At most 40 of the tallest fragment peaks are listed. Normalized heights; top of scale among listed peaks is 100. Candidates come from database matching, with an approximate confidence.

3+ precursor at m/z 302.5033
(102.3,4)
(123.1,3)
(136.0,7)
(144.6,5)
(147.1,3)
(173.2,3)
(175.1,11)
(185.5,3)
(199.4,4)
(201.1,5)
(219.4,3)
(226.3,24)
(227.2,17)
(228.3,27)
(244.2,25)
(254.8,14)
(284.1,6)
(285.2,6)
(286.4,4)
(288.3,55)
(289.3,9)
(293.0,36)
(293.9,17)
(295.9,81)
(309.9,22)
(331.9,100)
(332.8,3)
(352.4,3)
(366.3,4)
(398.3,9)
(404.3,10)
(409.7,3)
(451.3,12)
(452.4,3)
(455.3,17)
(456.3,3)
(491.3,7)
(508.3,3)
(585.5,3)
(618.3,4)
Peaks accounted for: y(1) at 175.1; y(2) at 288.3; y(3) at 451.3; y(4) at 508.3; y(4)^2 at 254.8; y(6)^2 at 331.9; y(7)^2 at 409.7; b(2) at 244.2; b(4) at 398.3; b(5) at 455.3; b(5)^2 at 228.3; b(6) at 618.3; b(6)^2 at 309.9; b(7)^2 at 366.3; y(4)-NH3 at 491.3; y(3)^2 or b(2)-H2O at 226.3; imm Y at 136.0; y(3) M+1 at 452.4; b(5) M+1 at 456.3
Candidates, best first:
1. SRPGGYIR [high]
Mods: none | Chemical formula: C39H64N14O11 | Error: +0.2 ppm | Share of listed intensity explained: 61% | Bonds covered: 6 of 7 | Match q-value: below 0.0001 | Precursor neutral mass: 904.488 Da | Residues the ladder does not order: P3-G4

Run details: The study covers Bathymodiolus thermophilus and Bathymodiolus azoricus. Experimental condition: material: gill tissue. Protein digestion was performed with trypsin. Fragment m/z values are accurate only to about 0.5.